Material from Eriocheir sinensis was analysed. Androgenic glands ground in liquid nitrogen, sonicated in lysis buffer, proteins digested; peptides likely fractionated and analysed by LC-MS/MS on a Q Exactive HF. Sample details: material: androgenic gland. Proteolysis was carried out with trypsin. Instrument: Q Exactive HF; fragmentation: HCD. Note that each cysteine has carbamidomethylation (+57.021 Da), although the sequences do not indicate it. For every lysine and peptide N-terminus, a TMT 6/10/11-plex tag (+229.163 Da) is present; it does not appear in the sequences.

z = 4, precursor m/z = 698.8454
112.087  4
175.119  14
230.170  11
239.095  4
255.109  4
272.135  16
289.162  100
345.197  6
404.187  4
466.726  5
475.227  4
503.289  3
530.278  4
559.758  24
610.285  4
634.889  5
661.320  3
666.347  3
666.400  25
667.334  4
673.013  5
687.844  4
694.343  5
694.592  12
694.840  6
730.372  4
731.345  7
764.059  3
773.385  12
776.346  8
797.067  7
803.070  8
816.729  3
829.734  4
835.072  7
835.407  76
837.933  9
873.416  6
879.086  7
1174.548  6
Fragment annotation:
- 175.12: y1
- 289.16: y2
- 404.19: y3
- 475.23: y4
- 666.35: y9^2+
- 837.93: y12^2+
- 673.01: y15^3+
- 816.73: y19^3+
- 345.20: b1
- 530.28: b3
- 661.32: b4
- 776.35: b5
- 466.73: b6^2+
- 559.76: b8^2+
- 610.29: b9^2+
- 731.35: b11^2+
- 730.37: b15^3+
- 773.39: b16^3+
- 797.07: b17^3+
- 835.41: b18^3+
- 873.42: b19^3+
- 272.14: y2-17
- 694.34: precursor-18^4+
- 694.59: precursor-17^4+
- 112.09: R-17 immonium
- 230.17: whole tag
- 694.84: precursor-17^4+ iso1
Top candidate: DNAMDRADTLEQQNKEAN(deam)NR (99%)
Mods: deamidation on N18
Intensity explained: 82%
Protein: Tropomyosin (A4URH3)
Protein positions: 16-35
Observed mass: 2791.352 Da
Order taken from the database: N2-A3, A7-D8, L10-E11, Q12-K15